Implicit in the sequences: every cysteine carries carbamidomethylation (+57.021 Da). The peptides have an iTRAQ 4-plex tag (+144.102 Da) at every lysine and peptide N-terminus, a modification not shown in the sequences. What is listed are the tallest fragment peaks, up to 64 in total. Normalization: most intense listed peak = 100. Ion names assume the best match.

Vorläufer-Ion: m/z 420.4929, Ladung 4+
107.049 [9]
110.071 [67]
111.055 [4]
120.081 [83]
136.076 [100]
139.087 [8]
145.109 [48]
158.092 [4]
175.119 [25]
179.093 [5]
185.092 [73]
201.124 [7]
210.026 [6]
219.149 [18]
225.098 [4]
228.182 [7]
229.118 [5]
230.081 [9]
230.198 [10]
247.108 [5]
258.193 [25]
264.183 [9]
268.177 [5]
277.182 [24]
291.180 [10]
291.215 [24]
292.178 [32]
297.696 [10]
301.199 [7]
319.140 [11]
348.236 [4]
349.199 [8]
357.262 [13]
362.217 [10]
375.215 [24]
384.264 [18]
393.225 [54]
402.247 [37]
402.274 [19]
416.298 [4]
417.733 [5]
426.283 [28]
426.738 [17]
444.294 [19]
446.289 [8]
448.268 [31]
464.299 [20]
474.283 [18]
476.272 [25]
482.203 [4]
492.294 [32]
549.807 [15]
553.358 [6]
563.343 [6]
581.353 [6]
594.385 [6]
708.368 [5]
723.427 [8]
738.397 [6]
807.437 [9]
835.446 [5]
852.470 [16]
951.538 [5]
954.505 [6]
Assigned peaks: y1 at 175.119, y3 at 594.385, y3^2 at 297.696, y4 at 723.427, y4^2 at 362.217, y5 at 852.470, y5^2 at 426.738, y6 at 951.538, y6^2 at 476.272, y7^2 at 549.807, b1 at 258.193, b2 at 357.262, b3 at 444.294, b4 at 581.353, b4^2 at 291.180, y1-17 at 158.092, y5-17 at 835.446, y5-18^2 at 417.733, b3-18 at 426.283, b4-18 at 563.343, a1 at 230.198, a3 at 416.298, a4 at 553.358, imm H at 110.071, imm F at 120.081, tag ion at 145.109
Top hit: LVSHFVEEFKR
How sure: almost certain, 99%
Other possibilities: n/a
Mods: only the fixed ones
Molecular formula: C73[13C]6H123N19[15N]2O19
Calculated monoisotopic mass: 1677.9446 Da
Precursor mass error: -1.3 ppm
Cleavages seen: 9 of 10
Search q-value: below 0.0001
Neutral mass: 1677.942 Da
Residues the ladder does not order: F9-K10

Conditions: Sample origin: Mus musculus. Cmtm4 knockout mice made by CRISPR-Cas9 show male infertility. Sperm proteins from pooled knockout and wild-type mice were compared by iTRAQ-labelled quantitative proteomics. Recorded for this sample: material: sperm; itraq mix: Cmtm4 knockout and wild type. Enzyme: trypsin. Instrument | Q Exactive.